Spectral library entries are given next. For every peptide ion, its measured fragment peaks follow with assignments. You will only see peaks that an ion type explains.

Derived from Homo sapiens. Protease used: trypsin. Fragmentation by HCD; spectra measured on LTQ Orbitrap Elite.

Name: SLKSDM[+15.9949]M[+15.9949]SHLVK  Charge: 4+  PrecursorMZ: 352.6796
<pre>
110.071=15 H immonium
129.102=100 y1-H2O
130.086=22 y1-NH3
147.113=37 y1
173.129=82 a2
175.071=4 int(SD-CO)
201.124=7 b2
203.067=8 int(SD)
225.099=3 int(SH)
242.186=4 int(LK)
246.181=17 y2
248.665=3 y4++
251.150=5 int(HL)
292.181=4 y5++
331.162=6 int(KSD)
338.182=4 int(SHL)
359.265=9 y3
403.200=7 y10+++
439.218=4 y7++
464.734=5 y8-CH4SO++
496.327=6 y4
496.732=5 y8++
508.248=16 y9-CH4SO++
540.245=14 y9++
572.292=8 y10-CH4SO++
583.358=10 y5
604.297=5 y10++
730.396=4 y6
813.434=4 y7-CH4SO
</pre>
Probability correct: 99%